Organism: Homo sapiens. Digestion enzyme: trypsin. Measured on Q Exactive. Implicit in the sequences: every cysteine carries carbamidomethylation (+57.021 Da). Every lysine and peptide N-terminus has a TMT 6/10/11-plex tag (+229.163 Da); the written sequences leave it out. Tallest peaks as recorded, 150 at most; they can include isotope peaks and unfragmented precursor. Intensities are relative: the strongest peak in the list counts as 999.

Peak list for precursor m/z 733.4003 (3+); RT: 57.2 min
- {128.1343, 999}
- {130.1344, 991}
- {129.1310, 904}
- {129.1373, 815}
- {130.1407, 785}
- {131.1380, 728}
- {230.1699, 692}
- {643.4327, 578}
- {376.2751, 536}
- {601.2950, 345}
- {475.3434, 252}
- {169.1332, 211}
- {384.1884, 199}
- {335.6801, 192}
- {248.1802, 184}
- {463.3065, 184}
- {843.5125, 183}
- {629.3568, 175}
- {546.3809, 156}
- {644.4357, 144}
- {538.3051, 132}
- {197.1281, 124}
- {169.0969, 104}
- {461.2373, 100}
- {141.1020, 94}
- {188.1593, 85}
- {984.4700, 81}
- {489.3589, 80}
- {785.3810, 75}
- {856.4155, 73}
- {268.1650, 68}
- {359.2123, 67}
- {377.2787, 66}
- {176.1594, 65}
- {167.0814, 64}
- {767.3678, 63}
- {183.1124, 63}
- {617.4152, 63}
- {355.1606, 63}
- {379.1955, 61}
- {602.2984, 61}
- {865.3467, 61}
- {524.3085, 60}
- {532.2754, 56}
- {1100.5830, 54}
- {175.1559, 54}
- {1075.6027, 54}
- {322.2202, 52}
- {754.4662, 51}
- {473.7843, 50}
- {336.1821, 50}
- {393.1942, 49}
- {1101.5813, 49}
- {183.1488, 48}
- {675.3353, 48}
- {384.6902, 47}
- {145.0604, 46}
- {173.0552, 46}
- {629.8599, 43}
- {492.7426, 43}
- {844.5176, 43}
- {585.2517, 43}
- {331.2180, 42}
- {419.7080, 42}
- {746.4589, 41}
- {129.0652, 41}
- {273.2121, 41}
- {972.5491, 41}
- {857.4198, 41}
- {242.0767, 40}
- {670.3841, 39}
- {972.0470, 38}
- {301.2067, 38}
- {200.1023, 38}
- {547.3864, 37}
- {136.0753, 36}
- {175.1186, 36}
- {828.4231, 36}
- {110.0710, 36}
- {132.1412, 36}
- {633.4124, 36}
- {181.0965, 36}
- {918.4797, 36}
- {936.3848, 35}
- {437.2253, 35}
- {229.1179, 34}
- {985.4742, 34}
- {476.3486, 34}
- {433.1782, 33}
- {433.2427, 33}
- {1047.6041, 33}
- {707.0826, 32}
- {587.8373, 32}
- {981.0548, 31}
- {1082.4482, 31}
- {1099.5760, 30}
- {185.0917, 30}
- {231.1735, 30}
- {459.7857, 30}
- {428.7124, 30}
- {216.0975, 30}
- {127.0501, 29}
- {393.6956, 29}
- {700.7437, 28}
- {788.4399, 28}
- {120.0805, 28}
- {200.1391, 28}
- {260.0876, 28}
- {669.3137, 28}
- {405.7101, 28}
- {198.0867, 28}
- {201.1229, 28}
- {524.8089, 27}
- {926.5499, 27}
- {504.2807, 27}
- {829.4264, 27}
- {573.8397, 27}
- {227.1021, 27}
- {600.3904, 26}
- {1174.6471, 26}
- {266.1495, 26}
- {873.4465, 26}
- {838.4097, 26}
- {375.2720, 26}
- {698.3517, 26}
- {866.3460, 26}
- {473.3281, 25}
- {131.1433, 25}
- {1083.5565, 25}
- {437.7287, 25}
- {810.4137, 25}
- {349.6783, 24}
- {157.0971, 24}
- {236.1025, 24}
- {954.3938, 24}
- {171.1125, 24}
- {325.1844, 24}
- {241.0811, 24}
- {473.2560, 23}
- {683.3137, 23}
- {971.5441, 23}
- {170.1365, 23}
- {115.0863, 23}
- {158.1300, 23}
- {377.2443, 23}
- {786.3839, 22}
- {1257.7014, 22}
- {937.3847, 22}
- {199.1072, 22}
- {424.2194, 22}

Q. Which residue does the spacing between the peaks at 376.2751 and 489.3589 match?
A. The residue matching the gap of 113.0838 is leucine or isoleucine (L/I), residue mass 113.0841.

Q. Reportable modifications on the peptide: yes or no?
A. Yes; phosphorylation on T7.

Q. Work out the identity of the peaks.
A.
m/z 128.1343: reporter ion
m/z 129.1310: reporter ion
m/z 129.1373: reporter ion
m/z 130.1344: reporter ion
m/z 130.1407: reporter ion
m/z 131.1380: reporter ion
m/z 131.1433: reporter ion
m/z 132.1412: reporter ion 13C
m/z 230.1699: cleaved tag
m/z 231.1735: cleaved tag 13C
m/z 331.2180: a1
m/z 359.2123: b1
m/z 376.2751: y1
m/z 377.2787: y1 13C
m/z 473.7843: b4(2+)
m/z 489.3589: y2
m/z 538.3051: b5(2+)
m/z 587.8373: b6(2+)
m/z 600.3904: y3-NH3
m/z 617.4152: y3
m/z 629.3568: b7-H3PO4(2+)
m/z 629.8599: b7-H3PO4(2+) 13C
m/z 700.7437: prec-H3PO4(3+)
m/z 746.4589: y4
m/z 843.5125: y5
m/z 844.5176: y5 13C
m/z 926.5499: y6-H3PO4
m/z 1047.6041: a5
m/z 1075.6027: b5
m/z 1257.7014: b7-H3PO4

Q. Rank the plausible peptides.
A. ETKEEVT(+79.97)PEQLK
Confidence: confident, 99%

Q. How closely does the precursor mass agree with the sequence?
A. The theoretical m/z is 733.4023, which gives an error of -2.8 ppm.

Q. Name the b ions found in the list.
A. b1, b4, b5 and b6.

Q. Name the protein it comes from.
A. Probable U3 small nucleolar RNA-associated protein 11 (UTP11, Q9Y3A2), residues 84 to 95.

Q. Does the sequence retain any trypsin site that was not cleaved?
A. After K3; 1 in total.